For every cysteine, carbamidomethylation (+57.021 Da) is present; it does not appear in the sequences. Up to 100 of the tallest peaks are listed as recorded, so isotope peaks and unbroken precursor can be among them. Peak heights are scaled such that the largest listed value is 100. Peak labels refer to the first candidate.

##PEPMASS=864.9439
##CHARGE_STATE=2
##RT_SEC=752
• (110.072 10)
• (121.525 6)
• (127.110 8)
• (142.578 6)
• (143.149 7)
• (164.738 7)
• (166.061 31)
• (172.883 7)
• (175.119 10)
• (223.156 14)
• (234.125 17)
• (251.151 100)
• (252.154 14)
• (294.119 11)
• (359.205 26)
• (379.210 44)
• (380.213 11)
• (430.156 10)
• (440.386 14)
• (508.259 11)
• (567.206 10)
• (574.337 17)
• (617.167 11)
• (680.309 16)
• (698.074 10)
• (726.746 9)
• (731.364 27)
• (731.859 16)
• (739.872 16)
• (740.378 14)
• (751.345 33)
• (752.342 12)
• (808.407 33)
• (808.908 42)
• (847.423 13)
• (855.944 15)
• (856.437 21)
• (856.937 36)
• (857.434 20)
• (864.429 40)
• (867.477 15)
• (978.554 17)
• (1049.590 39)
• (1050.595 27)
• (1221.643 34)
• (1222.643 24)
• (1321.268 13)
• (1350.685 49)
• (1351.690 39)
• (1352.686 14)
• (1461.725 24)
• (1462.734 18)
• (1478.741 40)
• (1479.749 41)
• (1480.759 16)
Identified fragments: y(1) (175.119), y(3) (359.205), y(5) (574.337), y(9) (978.554), y(10) (1049.590), y(12) (1221.643), y(13) (1350.685), y(14) (1478.741), y(14)²⁺ (739.872), y(15)²⁺ (808.407), b(2) (251.151), b(3) (379.210), b(4) (508.259), b(6) (680.309), b(7) (751.345), y(14)-NH3 (1461.725), y(14)-NH3²⁺ (731.364), a(2) (223.156), parent-H2O²⁺ (855.944), parent-NH3²⁺ (856.437), internal-QEGD (430.156), imm. H (110.072), b(2) iso1 (252.154), b(3) iso1 (380.213), y(14)-NH3²⁺ iso1 (731.859), y(14)²⁺ iso1 (740.378), b(7) iso1 (752.342), y(15)²⁺ iso1 (808.908), parent-NH3²⁺ iso1 (856.937), parent-NH3²⁺ iso2 (857.434), y(10) iso1 (1050.595), y(12) iso1 (1222.643), y(13) iso1 (1351.690), y(13) iso2 (1352.686), y(14)-NH3 iso1 (1462.734), y(14) iso1 (1479.749), y(14) iso2 (1480.759)
Peptide candidates:
1. IHQEGDALPGHSKPSR | very strong, 99%
Modifications: none
Calculated monoisotopic mass: 1727.8703 Da
Precursor mass error: +1.7 ppm
From protein: Lysine-rich nucleolar protein 1 (KNOP1, Q1ED39)
Residues: 218-233

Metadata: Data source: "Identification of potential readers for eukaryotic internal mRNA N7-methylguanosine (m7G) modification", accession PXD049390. Sample organism: Homo sapiens. The study looks for proteins that preferentially bind internal N7-methylguanosine (m7G) in mRNA. Biotinylated in vitro transcribed RNA probes carrying unmodified G or m7G were incubated with HepG2 cell lysate, and the streptavidin pull-downs were analysed by gel-fractionated protein mass spectrometry, one sample per probe split into 10 gel bands. Experimental condition: strain: HepG2; material: cell lysate; extract: biotinylated RNA probe streptavidin pull-down; fraction: gel band 04. The protease used was trypsin. The experiment used Orbitrap Fusion Lumos as its mass spectrometer.